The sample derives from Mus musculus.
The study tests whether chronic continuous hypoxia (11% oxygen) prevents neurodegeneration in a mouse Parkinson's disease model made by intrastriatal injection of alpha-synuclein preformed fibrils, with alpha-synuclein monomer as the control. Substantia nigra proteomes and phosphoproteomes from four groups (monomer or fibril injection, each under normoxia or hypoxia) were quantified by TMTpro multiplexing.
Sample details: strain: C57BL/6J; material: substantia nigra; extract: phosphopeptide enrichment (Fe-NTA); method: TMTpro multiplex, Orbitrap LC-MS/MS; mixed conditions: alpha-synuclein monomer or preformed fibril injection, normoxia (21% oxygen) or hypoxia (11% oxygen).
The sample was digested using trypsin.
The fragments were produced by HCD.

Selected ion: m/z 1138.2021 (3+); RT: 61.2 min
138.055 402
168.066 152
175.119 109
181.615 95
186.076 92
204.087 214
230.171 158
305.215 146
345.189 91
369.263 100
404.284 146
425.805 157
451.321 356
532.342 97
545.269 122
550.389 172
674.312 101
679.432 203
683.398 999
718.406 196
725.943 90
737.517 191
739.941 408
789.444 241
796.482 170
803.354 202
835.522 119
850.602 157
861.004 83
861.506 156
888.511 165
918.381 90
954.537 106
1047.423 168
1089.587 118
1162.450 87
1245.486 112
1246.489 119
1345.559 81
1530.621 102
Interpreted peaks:
m/z 175.119: y1+ +R
m/z 737.517: b1+ +[TMTpro]-K[TMTpro]
m/z 369.263: b1++
m/z 850.602: b2+ +L
m/z 425.805: b2++
m/z 683.398: b7++
m/z 739.941: b8++ +L
m/z 796.482: b9++ +L
m/z 861.004: b10++ +E
m/z 305.215: intact tag
m/z 861.506: b10++ M+1
Matches:
1) [TMTpro]-K[TMTpro]LPSESDLLEGEVTDEDEEAEM[Oxidation]S[Phospho]R [0.60]
2) [TMTpro]-K[TMTpro]LPSESDLLEGEVT[Phospho]DEDEEAEM[Oxidation]SR [0.30]
The site of the modification is ambiguous.
Source protein: Inactive phospholipase C-like protein 1 (Plcl1, Q3USB7)
Species: Mus musculus
Neutral mass: 3411.584 Da